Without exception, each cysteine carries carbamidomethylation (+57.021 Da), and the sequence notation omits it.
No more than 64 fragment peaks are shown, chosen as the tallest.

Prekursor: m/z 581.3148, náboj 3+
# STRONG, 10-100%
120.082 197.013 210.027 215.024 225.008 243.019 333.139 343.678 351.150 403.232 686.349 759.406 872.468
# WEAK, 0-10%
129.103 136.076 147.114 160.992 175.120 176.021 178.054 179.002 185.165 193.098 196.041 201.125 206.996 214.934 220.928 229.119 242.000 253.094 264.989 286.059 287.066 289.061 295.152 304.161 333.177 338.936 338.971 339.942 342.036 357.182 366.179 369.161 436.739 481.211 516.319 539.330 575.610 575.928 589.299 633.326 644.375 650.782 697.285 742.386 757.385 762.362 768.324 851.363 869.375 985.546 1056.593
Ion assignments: 872.47 -> b8; 686.35 -> y6; 343.68 -> y6^2; 120.08 -> F immonium; 403.23 -> int. AIFA; 757.39 -> y7; 175.12 -> y1; 589.30 -> y5; 539.33 -> b5; 1056.59 -> b10; 985.55 -> b9; 436.74 -> b8^2; 304.16 -> y2; 295.15 -> y5^2
Best match: TRPAIFADIAPPSTER
Estimated probability: 85%
Runners-up: other (15%)
PTMs: none; Elemental formula: C77H124N22O24; Intensity explained: 22%; Order taken from the database: T1-I5, F6-D8, P12-T14

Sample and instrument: The sample was digested using trypsin. Recorded on Q Exactive.